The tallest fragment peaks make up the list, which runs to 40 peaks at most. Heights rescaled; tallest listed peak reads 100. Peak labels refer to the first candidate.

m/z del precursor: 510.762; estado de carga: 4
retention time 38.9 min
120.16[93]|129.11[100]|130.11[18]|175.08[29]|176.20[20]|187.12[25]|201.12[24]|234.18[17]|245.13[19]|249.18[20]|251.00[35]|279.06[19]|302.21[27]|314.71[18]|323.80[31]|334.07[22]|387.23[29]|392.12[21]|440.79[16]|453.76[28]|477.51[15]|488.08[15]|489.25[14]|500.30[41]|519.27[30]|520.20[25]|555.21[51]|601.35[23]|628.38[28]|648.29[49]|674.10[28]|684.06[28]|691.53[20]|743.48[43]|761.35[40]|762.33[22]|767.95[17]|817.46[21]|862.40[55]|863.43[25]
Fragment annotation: [(519.27, "y4"), (648.29, "y5 +E"), (761.35, "y6 +L"), (862.40, "y7 +T"), (684.06, "y11^2"), (767.95, "y13^2 +PA"), (555.21, "y14^3 +E"), (249.18, "b2 +FT"), (302.21, "b5^2 +KEP"), (129.11, "y1-H2O"), (601.35, "y10-H2O^2"), (488.08, "y8^2 or b4-H2O"), (120.16, "imm(F)"), (762.33, "y6+i"), (863.43, "y7+i")]
Best match: FTKEPAFEDITLESERK
Confidence in the match: 99%
Lower-ranked matches: none close
PTMs: none; Chemical formula: C91H142N22O31; Calculated monoisotopic mass: 2039.0211 Da; Intensity explained: 49%; Backbone bonds with an ion: 9 of 16; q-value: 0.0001

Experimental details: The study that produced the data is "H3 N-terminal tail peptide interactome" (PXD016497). The biological material was derived from Xenopus laevis. Conditions of this sample: material: egg extract; extract: biotinylated H3.3 N-terminal tail peptide pull-down, streptavidin beads. Proteins were cut into peptides with trypsin. These are HCD spectra acquired on Orbitrap Fusion. Fragment masses are of low resolution, good to about 0.5 m/z.